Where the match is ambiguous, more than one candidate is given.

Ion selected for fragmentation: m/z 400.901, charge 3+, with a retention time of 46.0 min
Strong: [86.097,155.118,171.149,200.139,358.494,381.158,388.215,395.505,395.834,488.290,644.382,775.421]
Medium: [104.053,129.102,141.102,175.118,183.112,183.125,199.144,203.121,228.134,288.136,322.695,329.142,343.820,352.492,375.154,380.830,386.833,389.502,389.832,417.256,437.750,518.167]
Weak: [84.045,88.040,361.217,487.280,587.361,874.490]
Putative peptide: NIVVMGVANKR
P(correct): 99%
Lower-ranked matches: nothing close
Mods: none
Matched intensity: 56%
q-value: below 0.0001
Protein match: Enoyl-[acyl-carrier-protein] reductase [NADH] (BATR1942_03505, A0ABN3Z797)
Residues: 9-19
Observed mass: 1199.681 Da
Order not shown by the fragments: N1-I2, N9-K10
Fragment assignments: imm(L/I) 86.097, imm(M) 104.053, VV-CO internal 171.149, y1+ 175.118, VV internal 199.144, a2+ 200.139, b2+ 228.134, VMG internal 288.136, y6++ 322.695, y7++ 388.215, y3+ 417.256, y8++ 437.750, y9++ 487.280, y4+ 488.290, y5+ 587.361, y6+ 644.382, y7+ 775.421, y8+ 874.490

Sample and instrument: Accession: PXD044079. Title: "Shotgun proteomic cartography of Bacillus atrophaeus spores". Sample from Bacillus atrophaeus ATCC 9372. Sample details: strain: ATCC 9372; material: spores; extract: SDS-PAGE single band, trypsin digest. Digested with trypsin. The measurements were made on Q Exactive HF.